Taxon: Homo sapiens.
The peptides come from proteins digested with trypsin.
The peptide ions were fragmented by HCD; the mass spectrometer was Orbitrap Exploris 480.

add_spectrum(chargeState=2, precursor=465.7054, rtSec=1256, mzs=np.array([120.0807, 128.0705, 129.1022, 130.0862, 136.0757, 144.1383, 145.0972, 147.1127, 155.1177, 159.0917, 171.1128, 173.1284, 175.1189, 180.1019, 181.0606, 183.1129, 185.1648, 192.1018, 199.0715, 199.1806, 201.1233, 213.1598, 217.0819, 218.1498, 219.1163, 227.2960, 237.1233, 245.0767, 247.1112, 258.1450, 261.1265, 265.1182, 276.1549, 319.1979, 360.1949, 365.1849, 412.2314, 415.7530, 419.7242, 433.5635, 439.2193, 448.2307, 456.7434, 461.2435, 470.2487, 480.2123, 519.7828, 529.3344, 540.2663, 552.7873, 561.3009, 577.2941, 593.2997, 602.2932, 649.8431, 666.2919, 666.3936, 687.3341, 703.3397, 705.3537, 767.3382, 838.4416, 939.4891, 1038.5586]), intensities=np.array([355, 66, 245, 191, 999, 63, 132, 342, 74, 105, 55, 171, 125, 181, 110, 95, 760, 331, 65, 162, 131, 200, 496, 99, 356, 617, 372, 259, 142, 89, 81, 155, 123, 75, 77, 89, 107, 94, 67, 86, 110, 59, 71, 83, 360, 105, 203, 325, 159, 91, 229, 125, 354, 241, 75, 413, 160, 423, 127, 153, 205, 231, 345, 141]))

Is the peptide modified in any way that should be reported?
Yes, it is modified: oxidation on M5.

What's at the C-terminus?
Lysine (K).

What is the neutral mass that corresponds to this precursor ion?
929.396 Da, obtained as 2 × (m/z − 1.00728).

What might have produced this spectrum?
1. YTWDM(+15.99)AK (prob. 99%)

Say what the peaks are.
129.10 -> y1-H2O, 130.09 -> y1-NH3, 136.08 -> imm. Y, 147.11 -> y1, 159.09 -> imm. W, 201.12 -> y2-NH3, 218.15 -> y2, 237.12 -> a2, 265.12 -> b2, 365.18 -> y3, 480.21 -> y4, 602.29 -> y5-CH4SO, 666.29 -> y5, 703.34 -> y6-CH4SO, 767.34 -> y6

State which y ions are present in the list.
y1, y2, y3, y4, y5 and y6.

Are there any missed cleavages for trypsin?
None were missed.

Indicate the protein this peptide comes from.
Fibrinogen beta chain (FGB, P02675), residues 452 to 458.